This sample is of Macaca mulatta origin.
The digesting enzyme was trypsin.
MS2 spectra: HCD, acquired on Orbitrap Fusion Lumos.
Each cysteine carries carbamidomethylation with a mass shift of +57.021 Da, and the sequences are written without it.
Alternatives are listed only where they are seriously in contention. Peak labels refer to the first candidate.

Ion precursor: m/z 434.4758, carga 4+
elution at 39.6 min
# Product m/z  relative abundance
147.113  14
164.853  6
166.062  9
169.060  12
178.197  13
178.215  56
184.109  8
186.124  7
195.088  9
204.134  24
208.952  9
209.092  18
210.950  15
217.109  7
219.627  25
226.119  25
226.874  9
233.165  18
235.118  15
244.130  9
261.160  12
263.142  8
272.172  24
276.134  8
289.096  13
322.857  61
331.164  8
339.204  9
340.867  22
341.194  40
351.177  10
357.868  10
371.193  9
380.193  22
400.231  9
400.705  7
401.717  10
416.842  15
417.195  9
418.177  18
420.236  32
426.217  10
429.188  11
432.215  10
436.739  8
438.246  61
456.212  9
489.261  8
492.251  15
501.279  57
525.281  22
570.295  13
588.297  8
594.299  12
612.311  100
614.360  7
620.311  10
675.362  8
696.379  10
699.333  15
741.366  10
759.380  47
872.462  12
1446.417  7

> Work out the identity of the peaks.
y1 +K 147.113
y2 +G 204.134
y3 +H 341.194
y4 +P 438.246
y4²⁺ 219.627
y5 +S 525.281
y5²⁺ 263.142
y6 +S 612.311
y7 +F 759.380
y7²⁺ 380.193
y8 +L 872.462
y8²⁺ 436.739
y11³⁺ +EFQ 426.217
b2 +DK 244.130
b3 +S 331.164
b5 +KE 588.297
b7²⁺ +FQ 432.215
y2-H2O 186.124
y4-H2O 420.236
y6-H2O 594.299
y7-H2O 741.366
y9-NH3²⁺ 492.251
b2-H2O 226.119
internal-HG 195.088
internal-LF-CO 233.165
internal-PH 235.118
internal-LF 261.160
internal-FQ 276.134

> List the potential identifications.
1. DKSKEFQLFSSPHGK (prob. 99%)